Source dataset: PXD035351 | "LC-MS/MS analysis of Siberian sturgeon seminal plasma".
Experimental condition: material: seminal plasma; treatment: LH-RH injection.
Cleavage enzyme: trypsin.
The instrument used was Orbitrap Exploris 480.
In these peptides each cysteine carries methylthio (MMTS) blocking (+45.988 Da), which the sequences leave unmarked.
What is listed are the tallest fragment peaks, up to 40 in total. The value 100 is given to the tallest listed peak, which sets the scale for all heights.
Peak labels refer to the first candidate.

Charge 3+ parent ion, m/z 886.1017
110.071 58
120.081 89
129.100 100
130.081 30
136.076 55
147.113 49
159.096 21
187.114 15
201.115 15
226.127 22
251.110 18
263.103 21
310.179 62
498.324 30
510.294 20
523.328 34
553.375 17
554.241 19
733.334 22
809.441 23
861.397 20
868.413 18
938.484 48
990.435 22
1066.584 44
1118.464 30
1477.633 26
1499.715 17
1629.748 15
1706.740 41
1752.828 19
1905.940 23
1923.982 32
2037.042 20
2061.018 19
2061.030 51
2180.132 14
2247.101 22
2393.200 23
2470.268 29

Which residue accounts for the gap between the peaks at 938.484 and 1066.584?
They sit 128.100 apart, and that matches lysine (K) (residue mass 128.095).

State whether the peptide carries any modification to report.
Nope.

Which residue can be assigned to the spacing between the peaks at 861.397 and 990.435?
gap=129.038; residue=glutamate (E); residue mass=129.043

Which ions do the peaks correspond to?
y(1) 147.113
y(2) 310.179
y(4) 510.294
y(7) 809.441
y(8) 938.484
y(9) 1066.584
y(17) 1923.982
y(18) 2061.030
y(20) 2247.101
b(2) 263.103
b(6) 733.334
b(7) 861.397
b(8) 990.435
b(13) 1477.633
y(17)-18 1905.940
immonium H 110.071
immonium F 120.081
immonium Y 136.076

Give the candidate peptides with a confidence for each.
FDFSVHQEQSGTNIKEALDTVYK [99%]